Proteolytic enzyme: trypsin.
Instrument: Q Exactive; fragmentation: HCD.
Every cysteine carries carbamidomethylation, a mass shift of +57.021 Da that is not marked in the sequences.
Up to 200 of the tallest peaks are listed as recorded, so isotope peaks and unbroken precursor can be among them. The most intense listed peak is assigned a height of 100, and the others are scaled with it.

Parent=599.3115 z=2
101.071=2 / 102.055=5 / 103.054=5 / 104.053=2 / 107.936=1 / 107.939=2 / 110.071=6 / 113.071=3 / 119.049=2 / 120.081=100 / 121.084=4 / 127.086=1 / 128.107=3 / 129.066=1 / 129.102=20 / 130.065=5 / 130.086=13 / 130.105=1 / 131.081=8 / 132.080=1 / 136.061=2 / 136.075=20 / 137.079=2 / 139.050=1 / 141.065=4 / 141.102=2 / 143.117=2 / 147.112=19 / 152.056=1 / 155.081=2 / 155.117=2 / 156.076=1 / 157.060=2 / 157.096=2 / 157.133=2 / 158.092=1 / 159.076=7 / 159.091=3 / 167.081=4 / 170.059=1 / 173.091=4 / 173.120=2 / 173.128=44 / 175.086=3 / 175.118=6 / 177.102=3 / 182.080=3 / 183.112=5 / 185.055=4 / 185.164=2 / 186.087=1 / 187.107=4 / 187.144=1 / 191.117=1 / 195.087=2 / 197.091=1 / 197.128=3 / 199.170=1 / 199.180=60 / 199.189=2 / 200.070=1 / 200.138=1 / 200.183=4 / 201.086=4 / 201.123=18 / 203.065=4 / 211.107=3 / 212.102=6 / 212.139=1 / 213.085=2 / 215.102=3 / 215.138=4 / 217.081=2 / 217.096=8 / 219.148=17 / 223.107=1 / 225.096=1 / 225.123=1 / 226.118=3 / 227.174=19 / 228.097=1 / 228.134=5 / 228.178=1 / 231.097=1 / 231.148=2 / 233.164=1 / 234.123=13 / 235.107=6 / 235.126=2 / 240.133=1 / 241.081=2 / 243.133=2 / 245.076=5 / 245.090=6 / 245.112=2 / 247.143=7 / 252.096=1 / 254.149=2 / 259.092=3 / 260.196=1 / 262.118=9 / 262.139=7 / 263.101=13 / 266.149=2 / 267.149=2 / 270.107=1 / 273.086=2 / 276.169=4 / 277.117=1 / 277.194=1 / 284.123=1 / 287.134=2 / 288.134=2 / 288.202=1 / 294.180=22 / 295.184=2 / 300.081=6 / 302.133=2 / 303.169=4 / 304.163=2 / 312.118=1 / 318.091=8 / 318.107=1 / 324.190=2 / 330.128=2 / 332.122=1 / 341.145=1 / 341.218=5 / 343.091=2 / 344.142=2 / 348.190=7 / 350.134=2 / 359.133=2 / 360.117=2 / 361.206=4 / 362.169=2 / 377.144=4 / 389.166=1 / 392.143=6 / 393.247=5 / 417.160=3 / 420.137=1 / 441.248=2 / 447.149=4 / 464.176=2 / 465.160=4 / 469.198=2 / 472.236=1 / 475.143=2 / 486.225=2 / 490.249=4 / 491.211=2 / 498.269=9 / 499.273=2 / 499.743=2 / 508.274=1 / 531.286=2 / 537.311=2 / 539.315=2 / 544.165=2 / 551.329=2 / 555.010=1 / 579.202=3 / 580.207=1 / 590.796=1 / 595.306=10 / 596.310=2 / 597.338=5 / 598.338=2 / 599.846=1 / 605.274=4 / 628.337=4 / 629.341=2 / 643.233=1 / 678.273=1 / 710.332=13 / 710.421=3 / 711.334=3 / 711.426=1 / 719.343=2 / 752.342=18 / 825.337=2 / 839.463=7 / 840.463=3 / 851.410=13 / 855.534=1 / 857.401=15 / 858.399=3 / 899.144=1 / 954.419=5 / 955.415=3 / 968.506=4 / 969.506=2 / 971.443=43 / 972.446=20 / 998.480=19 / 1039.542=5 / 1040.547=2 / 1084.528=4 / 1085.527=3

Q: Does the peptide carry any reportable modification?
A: The answer is no.

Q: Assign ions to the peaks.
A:
147.112	y1 +K
294.180	y2 +F
393.247	y3 +V
508.274	y4 +D
595.306	y5 +S
710.332	y6 +D
857.401	y7 +F
971.443	y8 +N
486.225	y8^2
1084.528	y9 +L
227.174	b2 +LL
341.218	b3 +N
129.102	y1-H2O
130.086	y1-NH3
276.169	y2-H2O
954.419	y8-NH3
324.190	b3-NH3
199.180	a2
590.796	precursor-NH3^2
284.123	int(SDV-H2O)
300.081	int(DSD-H2O)
302.133	int(SDV)
318.091	int(DSD)
332.122	int(FDS-H2O)
350.134	int(FDS)
362.169	int(DVF)
377.144	int(NFD)
417.160	int(DSDV)
464.176	int(NFDS)
465.160	int(FDSD)
120.081	F immonium
121.084	F immonium iso1
130.105	y1-H2O iso1
228.178	b2 iso1
295.184	y2 iso1
596.310	y5 iso1
711.334	y6 iso1
858.399	y7 iso1
955.415	y8-NH3 iso1
972.446	y8 iso1
1085.527	y9 iso1

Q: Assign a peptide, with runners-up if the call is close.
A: LLNFDSDVFK [0.99]
Another precursor seems to contribute: SLFVFDEVDK/2 at m/z 599.80, with b2 201.123, y2 262.139, b3 348.190, y3 361.206, y4 490.249, y5 605.274, y6 752.342, y7 851.410, y8 998.480